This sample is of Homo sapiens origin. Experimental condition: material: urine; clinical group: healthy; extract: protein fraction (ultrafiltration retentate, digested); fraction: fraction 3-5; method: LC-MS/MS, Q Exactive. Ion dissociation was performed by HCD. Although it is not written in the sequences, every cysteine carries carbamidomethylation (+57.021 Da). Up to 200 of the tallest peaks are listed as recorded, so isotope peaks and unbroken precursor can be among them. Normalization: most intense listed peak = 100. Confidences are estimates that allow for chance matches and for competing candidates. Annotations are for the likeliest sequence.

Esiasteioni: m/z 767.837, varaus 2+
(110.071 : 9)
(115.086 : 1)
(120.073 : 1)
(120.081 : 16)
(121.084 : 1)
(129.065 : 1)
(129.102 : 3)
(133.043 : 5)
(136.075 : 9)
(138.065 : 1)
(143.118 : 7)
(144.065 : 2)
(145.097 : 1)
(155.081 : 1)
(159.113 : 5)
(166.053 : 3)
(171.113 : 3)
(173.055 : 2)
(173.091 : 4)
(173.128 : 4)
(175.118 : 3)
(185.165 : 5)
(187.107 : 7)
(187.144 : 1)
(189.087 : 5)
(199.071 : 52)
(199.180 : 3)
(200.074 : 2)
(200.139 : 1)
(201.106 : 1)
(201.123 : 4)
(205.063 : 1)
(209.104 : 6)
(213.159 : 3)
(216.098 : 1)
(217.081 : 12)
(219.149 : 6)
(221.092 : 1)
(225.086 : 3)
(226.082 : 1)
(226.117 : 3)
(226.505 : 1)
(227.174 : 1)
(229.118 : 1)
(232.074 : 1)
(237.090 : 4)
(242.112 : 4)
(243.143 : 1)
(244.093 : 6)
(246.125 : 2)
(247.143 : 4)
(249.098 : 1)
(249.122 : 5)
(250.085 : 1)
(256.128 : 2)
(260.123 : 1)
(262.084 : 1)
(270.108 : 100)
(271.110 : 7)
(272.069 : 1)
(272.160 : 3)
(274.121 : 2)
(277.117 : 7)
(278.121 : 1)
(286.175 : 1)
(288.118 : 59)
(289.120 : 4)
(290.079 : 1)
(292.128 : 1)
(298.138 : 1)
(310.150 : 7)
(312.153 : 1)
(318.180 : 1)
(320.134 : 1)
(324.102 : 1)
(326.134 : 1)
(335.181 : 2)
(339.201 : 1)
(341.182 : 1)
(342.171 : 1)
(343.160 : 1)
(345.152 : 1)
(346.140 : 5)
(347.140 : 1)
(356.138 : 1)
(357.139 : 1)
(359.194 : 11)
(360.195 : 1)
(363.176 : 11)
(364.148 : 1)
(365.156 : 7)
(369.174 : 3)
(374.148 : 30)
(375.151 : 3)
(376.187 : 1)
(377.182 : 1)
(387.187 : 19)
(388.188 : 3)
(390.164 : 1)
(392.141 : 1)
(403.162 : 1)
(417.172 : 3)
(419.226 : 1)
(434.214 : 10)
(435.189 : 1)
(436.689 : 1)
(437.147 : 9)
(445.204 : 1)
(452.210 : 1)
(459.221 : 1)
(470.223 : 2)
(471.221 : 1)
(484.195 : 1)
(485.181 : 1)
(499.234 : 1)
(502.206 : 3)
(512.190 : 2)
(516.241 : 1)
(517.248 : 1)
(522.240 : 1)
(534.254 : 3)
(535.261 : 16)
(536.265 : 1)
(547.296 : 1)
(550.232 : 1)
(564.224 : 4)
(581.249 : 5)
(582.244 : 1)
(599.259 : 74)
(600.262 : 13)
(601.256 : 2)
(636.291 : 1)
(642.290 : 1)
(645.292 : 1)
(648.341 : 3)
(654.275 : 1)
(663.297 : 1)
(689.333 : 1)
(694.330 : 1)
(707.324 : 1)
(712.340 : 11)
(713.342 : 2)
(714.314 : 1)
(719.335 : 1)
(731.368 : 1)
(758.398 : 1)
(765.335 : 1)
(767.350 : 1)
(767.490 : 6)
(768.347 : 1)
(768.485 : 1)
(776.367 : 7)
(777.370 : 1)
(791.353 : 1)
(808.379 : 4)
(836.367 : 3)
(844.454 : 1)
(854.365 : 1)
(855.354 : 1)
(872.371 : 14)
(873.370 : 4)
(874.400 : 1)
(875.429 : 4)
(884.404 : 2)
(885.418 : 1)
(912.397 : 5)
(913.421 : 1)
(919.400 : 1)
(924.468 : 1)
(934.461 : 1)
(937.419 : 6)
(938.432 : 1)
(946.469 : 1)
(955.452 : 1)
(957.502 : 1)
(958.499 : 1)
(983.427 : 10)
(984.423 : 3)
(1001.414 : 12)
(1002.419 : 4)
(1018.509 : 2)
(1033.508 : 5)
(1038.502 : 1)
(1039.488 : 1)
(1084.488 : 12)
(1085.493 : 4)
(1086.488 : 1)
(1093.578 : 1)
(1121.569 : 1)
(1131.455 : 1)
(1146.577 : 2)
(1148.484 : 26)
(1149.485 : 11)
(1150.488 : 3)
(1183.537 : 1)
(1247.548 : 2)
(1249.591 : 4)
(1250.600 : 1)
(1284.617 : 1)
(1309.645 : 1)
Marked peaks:
166.053: y1 +M[Oxidation]
237.090: y2 +A
374.148: y3 +H
502.206: y4 +Q
599.259: y5 +P
712.340: y6 +L
872.371: y7 +C
436.689: y7++
1001.414: y8 +E
1148.484: y9 +F
1247.548: y10 +V
217.081: b2 +DT
288.118: b3 +A
387.187: b4 +V
534.254: b5 +F
663.297: b6 +E
173.091: y2-CH4SO
310.150: y3-CH4SO
356.138: y3-H2O
484.195: y4-H2O
485.181: y4-NH3
535.261: y5-CH4SO
648.341: y6-CH4SO
808.379: y7-CH4SO
855.354: y7-NH3
937.419: y8-CH4SO
1084.488: y9-CH4SO
1131.455: y9-NH3
199.071: b2-H2O
270.108: b3-H2O
369.174: b4-H2O
516.241: b5-H2O
645.292: b6-H2O
189.087: a2
260.123: a3
359.194: a4
143.118: AV-CO internal
171.113: AV internal
209.104: HA internal
219.149: VF-CO internal
226.117: PQ internal
246.125: CL-CO internal
247.143: VF internal
249.122: FE-CO internal
262.084: EC-CO internal
272.069: EC-H2O internal
272.160: TAV internal
274.121: CL internal
277.117: FE internal
290.079: EC internal
318.180: AVF internal
339.201: LPQ internal
363.176: PQH internal
376.187: VFE internal
403.162: ECL internal
419.226: TAVF internal
434.214: PQHA internal
437.147: FEC internal
499.234: CLPQ internal
550.232: FECL internal
110.071: imm. H
120.081: imm. F
133.043: imm. C(cam)
121.084: imm. F M+1
200.074: b2-H2O M+1
271.110: b3-H2O M+1
278.121: FE internal M+1
289.120: b3 M+1
360.195: a4 M+1
375.151: y3 M+1
388.188: b4 M+1
536.265: y5-CH4SO M+1
600.262: y5 M+1
713.342: y6 M+1
873.370: y7 M+1
1002.419: y8 M+1
1085.493: y9-CH4SO M+1
1086.488: y9-CH4SO M+2
1149.485: y9 M+1
1150.488: y9 M+2
Sequences that fit: {"DTAVFECLPQHAM[Oxidation]": "very strong"}
Modified residues: oxidation on M13
Chemical formula: C65H99N17O22S2
Calculated mass: 1533.6592 Da
Share of listed intensity explained: 75%
Protein: Beta-2-glycoprotein 1 (APOH, P02749)
Organism: Homo sapiens
Precursor neutral mass: 1533.659 Da
Order not shown by the fragments: D1-T2